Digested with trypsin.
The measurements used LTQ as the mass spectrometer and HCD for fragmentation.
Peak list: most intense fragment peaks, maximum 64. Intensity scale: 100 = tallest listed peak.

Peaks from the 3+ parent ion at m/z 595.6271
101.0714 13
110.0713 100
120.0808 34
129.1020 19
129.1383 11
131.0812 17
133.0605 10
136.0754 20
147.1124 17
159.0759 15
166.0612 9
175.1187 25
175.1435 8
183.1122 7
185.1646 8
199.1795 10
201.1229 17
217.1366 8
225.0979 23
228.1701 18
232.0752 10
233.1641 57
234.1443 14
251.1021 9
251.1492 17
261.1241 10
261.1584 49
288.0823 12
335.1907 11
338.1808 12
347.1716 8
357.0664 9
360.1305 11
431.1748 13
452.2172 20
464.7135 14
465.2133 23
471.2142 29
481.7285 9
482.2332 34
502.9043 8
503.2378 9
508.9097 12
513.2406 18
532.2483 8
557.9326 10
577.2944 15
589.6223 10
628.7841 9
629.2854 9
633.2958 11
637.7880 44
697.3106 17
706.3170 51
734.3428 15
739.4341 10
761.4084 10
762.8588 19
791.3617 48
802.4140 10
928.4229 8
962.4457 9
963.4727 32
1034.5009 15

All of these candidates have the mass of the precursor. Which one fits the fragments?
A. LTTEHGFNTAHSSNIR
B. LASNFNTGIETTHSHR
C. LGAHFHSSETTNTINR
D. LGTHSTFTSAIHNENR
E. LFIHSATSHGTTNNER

E fits best. Counting the matched b and y ions gives 1 for A, 1 for B, 1 for C, 2 for D and 12 for E.

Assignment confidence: 99%
Fragment assignments:
110.0713,imm(H)
233.1641,a2
706.3170,y13^2
261.1584,b2
791.3617,y7
637.7880,y12^2
120.0808,imm(F)
471.2142,y13^3
175.1187,y1
225.0979,int HS
762.8588,y14^2
131.0812,int SA-CO
251.1492,int IH
697.3106,y13-H2O^2
159.0759,int SA
734.3428,y6
464.7135,y8^2
508.9097,y14^3
338.1808,int IHS
633.2958,y5
335.1907,b6^2
557.9326,y15^3
589.6223,p-H2O^3
629.2854,y12-H2O^2 isotope
628.7841,y12-H2O^2
928.4229,y8
532.2483,y4